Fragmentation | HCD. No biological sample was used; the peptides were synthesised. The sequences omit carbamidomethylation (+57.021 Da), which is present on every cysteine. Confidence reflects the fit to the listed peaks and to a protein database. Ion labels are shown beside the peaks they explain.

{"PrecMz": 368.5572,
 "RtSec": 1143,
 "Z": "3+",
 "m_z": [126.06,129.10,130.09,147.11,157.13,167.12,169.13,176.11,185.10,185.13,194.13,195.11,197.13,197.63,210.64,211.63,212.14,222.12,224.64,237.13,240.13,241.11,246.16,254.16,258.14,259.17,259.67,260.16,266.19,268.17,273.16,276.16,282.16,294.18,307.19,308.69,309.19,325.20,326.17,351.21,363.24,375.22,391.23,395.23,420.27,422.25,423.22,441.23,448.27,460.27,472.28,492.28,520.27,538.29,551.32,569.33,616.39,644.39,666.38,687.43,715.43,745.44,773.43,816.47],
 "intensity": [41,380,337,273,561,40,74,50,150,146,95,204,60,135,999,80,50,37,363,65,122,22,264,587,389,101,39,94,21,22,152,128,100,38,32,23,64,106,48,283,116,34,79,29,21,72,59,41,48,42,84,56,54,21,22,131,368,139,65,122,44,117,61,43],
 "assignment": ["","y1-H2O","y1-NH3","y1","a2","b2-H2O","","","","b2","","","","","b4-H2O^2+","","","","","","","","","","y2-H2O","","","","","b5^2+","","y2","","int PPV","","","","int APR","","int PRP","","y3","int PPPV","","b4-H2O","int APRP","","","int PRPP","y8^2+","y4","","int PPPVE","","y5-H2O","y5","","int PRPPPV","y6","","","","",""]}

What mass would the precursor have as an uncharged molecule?
M = (m/z − 1.00728) × 3 = 1102.650 Da.

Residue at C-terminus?
Lysine [K].

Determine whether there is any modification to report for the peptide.
Nope.

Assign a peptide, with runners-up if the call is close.
#1 LAPRPPPVEK: very strong

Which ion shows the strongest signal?
m/z 210.64 is due to b4-H2O^2+, that is, the first 4 residues (LAPR), charge 2+ after loss of water.

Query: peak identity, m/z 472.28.
It is y4 at m/z 472.28: the last 4 residues (PVEK), charge 1+.

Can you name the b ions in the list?
b2 and b5.

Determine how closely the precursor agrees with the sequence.
Calculation gives m/z 368.5572, hence an error of -0.1 ppm.